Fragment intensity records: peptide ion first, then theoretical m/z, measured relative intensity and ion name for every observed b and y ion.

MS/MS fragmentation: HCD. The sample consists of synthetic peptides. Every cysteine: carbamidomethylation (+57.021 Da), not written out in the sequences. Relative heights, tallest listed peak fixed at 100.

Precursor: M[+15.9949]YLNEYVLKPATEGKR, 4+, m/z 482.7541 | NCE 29
[
175.119	11 y1
180.621	16 y3^2
295.666	3 y5^2
296.175	2 y8^3
303.214	2 y2
311.106	11 b2
331.185	2 y6^2
333.870	3 y9^3
360.235	19 y3
366.893	7 y10^3
379.711	58 y7^2
421.247	12 y11^3
424.190	14 b3
443.759	37 y8^2
464.261	4 y12^3
489.278	11 y4
500.301	42 y9^2
502.275	13 y13^3
538.233	6 b4
539.970	10 y14^3
549.835	59 y10^2
590.326	10 y5
594.325	5 y15^3
631.367	45 y11^2
661.363	8 y6
667.276	22 b5
695.888	21 y12^2
752.910	25 y13^2
758.416	100 y7
809.452	5 y14^2
830.339	4 b6
886.510	5 y8
999.595	3 y9
]

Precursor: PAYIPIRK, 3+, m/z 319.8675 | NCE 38
[
147.113	6 y1
169.097	100 b2
257.179	8 y4^2
303.214	19 y2
332.160	33 b3
416.298	28 y3
445.245	1 b4
513.351	63 y4
626.435	6 y5
]

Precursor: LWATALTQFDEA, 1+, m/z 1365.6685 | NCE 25
[
481.193	16 y4
543.293	64 b5
609.251	18 y5
656.377	82 b6
710.299	74 y6
757.424	67 b7
823.383	52 y7
885.483	96 b8
894.420	25 y8
995.468	30 y9
1032.551	100 b9
1066.505	31 y10
1147.578	62 b10
1276.621	96 b11
]

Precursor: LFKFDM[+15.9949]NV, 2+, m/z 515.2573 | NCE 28
[
118.086	17 y1
232.129	18 y2
261.160	37 b2
379.165	9 y3
389.255	5 b3
399.696	9 b6^2
456.718	10 b7^2
494.192	3 y4
536.323	9 b4
641.260	9 y5
651.350	14 b5
769.355	100 y6
798.385	31 b6
912.428	28 b7
916.423	59 y7
]

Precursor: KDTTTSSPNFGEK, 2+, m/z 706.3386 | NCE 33
[
147.113	28 y1
244.129	44 b2
276.155	9 y2
333.177	38 y3
345.177	24 b3
346.174	2 y6^2
446.225	8 b4
466.720	2 b9^2
480.245	30 y4
540.254	2 b10^2
547.272	8 b5
568.765	2 b11^2
594.288	8 y5
633.286	2 b12^2
634.304	7 b6
691.341	100 y6
721.336	16 b7
778.373	46 y7
818.389	2 b8
865.405	64 y8
932.432	14 b9
966.453	60 y9
1067.500	38 y10
1079.500	7 b10
1136.522	6 b11
1168.548	52 y11
1265.564	15 b12
1283.575	57 y12
]

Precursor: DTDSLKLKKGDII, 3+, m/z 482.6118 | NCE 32
[
132.102	29 y1
217.082	21 b2
245.186	5 y2
332.109	3 b3
419.141	3 b4
457.805	8 y8^2
514.347	8 y9^2
532.225	1 b5
543.811	5 b10^2
545.329	6 y5
557.863	30 y10^2
601.325	14 b11^2
615.377	100 y11^2
657.867	20 b12^2
665.901	15 y12^2
673.424	8 y6
773.404	1 b7
786.508	10 y7
914.603	5 y8
]

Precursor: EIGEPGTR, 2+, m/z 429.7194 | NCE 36
[
175.119	12 y1
215.624	11 y4^2
243.134	2 b2
276.167	2 y2
333.188	10 y3
430.241	100 y4
559.283	1 y5
616.305	27 y6
]

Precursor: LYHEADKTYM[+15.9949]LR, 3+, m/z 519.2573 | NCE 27
[
175.119	3 y1
277.155	8 b2
288.203	3 y2
299.655	3 y4^2
350.178	8 y5^2
414.214	20 b3
429.211	3 b7^2
435.238	11 y3
471.739	2 y7^2
479.735	5 b8^2
507.258	10 y8^2
543.256	4 b4
571.779	30 y9^2
598.302	19 y4
614.293	2 b5
640.309	100 y10^2
699.349	16 y5
721.840	29 y11^2
729.320	10 b6
857.415	4 b7
1013.508	4 y8
1142.551	3 y9
]

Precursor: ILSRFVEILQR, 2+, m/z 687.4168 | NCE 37
[
175.119	83 y1
227.175	22 b2
303.178	11 y2
416.262	17 y3
470.309	17 b4
529.346	33 y4
574.333	17 y9^2
630.875	11 y10^2
658.388	33 y5
716.445	11 b6
757.457	28 y6
845.488	100 b7
904.525	56 y7
958.572	44 b8
1071.656	28 b9
1199.715	17 b10
]

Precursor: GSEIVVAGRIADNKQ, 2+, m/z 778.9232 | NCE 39
[
145.061	26 b2
147.076	18 y1
274.103	100 b3
275.171	14 y2
387.187	40 b4
389.214	8 y3
486.256	12 b5
504.241	3 y4
575.278	3 y5
656.361	1 b7
688.362	3 y6
844.464	4 y7
869.484	6 b9
901.485	21 y8
972.522	40 y9
982.568	1 b10
1053.605	4 b11
1071.591	55 y10
1168.632	22 b12
1170.659	40 y11
1282.675	4 b13
1283.743	8 y12
1410.770	3 b14
]

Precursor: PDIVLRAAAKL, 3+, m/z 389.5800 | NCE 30
[
132.102	46 y1
213.087	100 b2
260.197	29 y2
326.171	26 b3
331.234	7 y3
347.716	5 b6^2
371.750	9 y7^2
383.235	13 b7^2
418.753	14 b8^2
421.285	44 y8^2
425.239	5 b4
454.272	8 b9^2
477.827	36 y9^2
535.340	56 y10^2
629.409	18 y6
742.493	25 y7
836.499	14 b8
841.562	44 y8
907.536	12 b9
]

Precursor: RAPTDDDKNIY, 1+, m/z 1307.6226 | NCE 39
[
228.146	22 b2
426.246	12 b4
537.303	3 y4
541.273	100 b5
656.300	64 b6
771.327	77 b7
882.384	9 y7
899.422	9 b8
1013.465	4 b9
1126.549	3 b10
]

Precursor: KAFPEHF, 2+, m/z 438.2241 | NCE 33
[
166.086	5 y1
200.139	7 b2
303.145	100 y2
347.208	9 b3
355.685	4 b6^2
374.177	5 y6^2
432.188	10 y3
444.261	2 b4
529.241	85 y4
573.303	26 b5
676.309	36 y5
710.362	4 b6
747.346	21 y6
]